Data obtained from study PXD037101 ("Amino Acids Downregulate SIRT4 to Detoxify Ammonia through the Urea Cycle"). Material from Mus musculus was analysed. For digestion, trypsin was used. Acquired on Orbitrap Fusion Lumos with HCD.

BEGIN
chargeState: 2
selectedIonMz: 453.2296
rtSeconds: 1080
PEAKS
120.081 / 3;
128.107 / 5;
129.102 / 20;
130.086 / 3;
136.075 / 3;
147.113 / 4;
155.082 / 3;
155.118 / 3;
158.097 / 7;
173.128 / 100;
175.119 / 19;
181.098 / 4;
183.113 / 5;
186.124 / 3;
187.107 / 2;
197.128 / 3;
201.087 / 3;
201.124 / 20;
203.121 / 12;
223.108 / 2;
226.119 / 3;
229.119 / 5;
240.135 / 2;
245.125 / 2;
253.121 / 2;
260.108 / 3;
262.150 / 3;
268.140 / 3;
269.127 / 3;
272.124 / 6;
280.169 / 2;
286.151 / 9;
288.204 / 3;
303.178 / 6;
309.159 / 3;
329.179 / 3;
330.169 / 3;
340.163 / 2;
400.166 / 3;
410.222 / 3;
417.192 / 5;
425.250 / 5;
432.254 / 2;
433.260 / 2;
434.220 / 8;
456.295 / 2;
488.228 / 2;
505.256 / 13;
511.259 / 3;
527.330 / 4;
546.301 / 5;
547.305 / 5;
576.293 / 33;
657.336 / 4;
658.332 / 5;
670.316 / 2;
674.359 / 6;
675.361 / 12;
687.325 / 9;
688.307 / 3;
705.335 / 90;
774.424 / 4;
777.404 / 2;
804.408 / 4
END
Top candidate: TVEAAMQR
Confidence: very strong
Calculated monoisotopic mass: 904.4437 Da
Intensity explained: 66%
Bonds covered: 7 of 7
Source protein: F-box only protein 22 (Fbxo22, Q78JE5)
Residues: 300-307
Organism: Mus musculus
Measured neutral mass: 904.445 Da
Explained peaks:
173.128  a2
175.119  y1
183.113  b2-H2O
201.087  int. EA
201.124  b2
229.119  int. VE
260.108  int. MQ
272.124  int. EAA
286.151  y2-NH3
303.178  y2
330.169  b3
417.192  y3-NH3
434.220  y3
488.228  y4-NH3
505.256  y4
576.293  y5
687.325  y6-H2O
688.307  y6-NH3
705.335  y6
804.408  y7